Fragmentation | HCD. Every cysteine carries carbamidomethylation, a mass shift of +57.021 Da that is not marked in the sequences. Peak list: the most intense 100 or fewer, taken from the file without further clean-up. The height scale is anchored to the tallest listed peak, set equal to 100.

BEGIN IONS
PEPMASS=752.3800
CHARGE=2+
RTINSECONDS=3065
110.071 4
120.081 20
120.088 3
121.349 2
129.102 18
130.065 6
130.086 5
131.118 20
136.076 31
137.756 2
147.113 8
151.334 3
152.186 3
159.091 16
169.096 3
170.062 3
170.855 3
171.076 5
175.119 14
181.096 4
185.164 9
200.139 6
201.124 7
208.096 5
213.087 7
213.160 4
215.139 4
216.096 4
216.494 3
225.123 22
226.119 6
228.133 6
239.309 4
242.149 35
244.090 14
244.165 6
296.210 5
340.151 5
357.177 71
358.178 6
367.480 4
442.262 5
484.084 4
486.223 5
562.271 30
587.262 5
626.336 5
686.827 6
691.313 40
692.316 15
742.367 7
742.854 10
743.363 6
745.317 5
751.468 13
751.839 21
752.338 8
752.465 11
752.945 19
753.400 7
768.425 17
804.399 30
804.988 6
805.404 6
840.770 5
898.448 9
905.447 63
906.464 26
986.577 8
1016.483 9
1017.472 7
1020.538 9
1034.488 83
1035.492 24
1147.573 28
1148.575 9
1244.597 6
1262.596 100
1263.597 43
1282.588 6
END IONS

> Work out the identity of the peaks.
m/z 175.119: y1 +R
m/z 562.271: y4 +SNW
m/z 691.313: y5 +E
m/z 804.399: y6 +I
m/z 905.447: y7 +T
m/z 1034.488: y8 +E
m/z 1147.573: y9 +I
m/z 1262.596: y10 +D
m/z 242.149: b2 +IQ
m/z 357.177: b3 +D
m/z 1016.483: y8-H2O
m/z 1017.472: y8-NH3
m/z 1244.597: y10-H2O
m/z 686.827: y11-H2O++
m/z 225.123: b2-NH3
m/z 340.151: b3-NH3
m/z 215.139: int TI
m/z 159.091: W immonium
m/z 358.178: b3 iso1
m/z 692.316: y5 iso1
m/z 805.404: y6 iso1
m/z 1035.492: y8 iso1
m/z 1148.575: y9 iso1
m/z 1263.597: y10 iso1

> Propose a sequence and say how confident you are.
IQDIETIESNWR, very likely, 90%

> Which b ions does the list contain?
b2 and b3.

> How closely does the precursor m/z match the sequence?
Calculated m/z: 752.3755; error: +5.9 ppm.

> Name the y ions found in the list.
y1, y4, y5, y6, y7, y8, y9 and y10.